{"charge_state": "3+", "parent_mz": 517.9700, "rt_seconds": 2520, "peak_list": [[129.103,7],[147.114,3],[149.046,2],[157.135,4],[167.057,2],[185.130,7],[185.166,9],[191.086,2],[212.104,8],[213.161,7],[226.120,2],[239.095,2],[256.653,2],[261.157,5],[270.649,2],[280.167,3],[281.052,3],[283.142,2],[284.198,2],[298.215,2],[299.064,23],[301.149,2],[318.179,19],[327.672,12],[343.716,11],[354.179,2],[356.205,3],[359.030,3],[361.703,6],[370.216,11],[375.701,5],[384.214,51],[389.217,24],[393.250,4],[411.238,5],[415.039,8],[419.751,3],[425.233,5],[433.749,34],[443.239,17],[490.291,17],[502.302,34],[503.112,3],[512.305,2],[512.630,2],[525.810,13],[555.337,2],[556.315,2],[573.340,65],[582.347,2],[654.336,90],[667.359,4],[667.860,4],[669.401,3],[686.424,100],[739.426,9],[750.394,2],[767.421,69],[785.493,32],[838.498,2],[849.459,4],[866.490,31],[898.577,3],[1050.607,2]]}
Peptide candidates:
1. RQASPNIVIALAGNK 90%
Chemical formula: C67H118N22O20; Theoretical neutral mass: 1550.8893 Da; Explained intensity: 89%; Cleavages seen: 12 of 14; Species: Homo sapiens; Neutral mass: 1550.888 Da; Order not fixed by the main ion series: R1-A3
Marked peaks:
- y1-H2O, 129.103
- y1, 147.114
- internal IA-CO, 157.135
- internal IA, 185.130
- internal IV-CO, 185.166
- internal PN, 212.104
- internal IV, 213.161
- y2, 261.157
- b5^2, 270.649
- internal VIA, 284.198
- internal IAL, 298.215
- y3-NH3, 301.149
- y3, 318.179
- b6^2, 327.672
- y7^2, 343.716
- b3, 356.205
- b7-NH3^2, 375.701
- b7^2, 384.214
- y4, 389.217
- y8^2, 393.250
- b4-H2O, 425.233
- b8^2, 433.749
- b4, 443.239
- b9^2, 490.291
- y5, 502.302
- b10^2, 525.810
- y11^2, 555.337
- y6-NH3, 556.315
- y6, 573.340
- b11^2, 582.347
- b6, 654.336
- y7-NH3, 669.401
- y7, 686.424
- a7, 739.426
- b7-NH3, 750.394
- b7, 767.421
- y8, 785.493
- a8, 838.498
- b8-NH3, 849.459
- b8, 866.490
- y9, 898.577
- b10, 1050.607

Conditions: The sample was prepared from Homo sapiens. Acquired with HCD fragmentation.